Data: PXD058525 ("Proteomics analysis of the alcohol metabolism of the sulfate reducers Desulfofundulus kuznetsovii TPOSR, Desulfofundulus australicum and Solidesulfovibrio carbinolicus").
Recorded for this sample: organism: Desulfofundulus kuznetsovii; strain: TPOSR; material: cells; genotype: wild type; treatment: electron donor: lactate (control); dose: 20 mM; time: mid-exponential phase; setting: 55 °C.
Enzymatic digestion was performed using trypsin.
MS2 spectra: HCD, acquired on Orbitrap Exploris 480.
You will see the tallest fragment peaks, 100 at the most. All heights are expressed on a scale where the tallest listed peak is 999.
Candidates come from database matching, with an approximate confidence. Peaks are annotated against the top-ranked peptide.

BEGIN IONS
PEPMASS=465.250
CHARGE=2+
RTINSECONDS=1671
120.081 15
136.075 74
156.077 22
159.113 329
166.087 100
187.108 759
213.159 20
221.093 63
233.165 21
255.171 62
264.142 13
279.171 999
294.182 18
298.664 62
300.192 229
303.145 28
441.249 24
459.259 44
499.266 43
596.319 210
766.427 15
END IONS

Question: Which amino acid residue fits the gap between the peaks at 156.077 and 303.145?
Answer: The match is phenylalanine (F): gap 147.068, residue mass 147.068.

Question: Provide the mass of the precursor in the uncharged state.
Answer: 928.485 Da, obtained as 2 × (m/z − 1.00728).

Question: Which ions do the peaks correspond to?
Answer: y1+ (156.077), y2+ (303.145), y4+ (499.266), y5+ (596.319), y5++ (298.664), y7+ (766.427), b2+ (221.093), imm F (120.081), imm Y (136.075)

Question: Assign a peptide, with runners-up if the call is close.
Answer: YGLPPVFH
Probability correct: 99%

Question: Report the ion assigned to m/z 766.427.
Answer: The annotation at m/z 766.427 is y7+, which stands for the last 7 residues (GLPPVFH), charge 1+.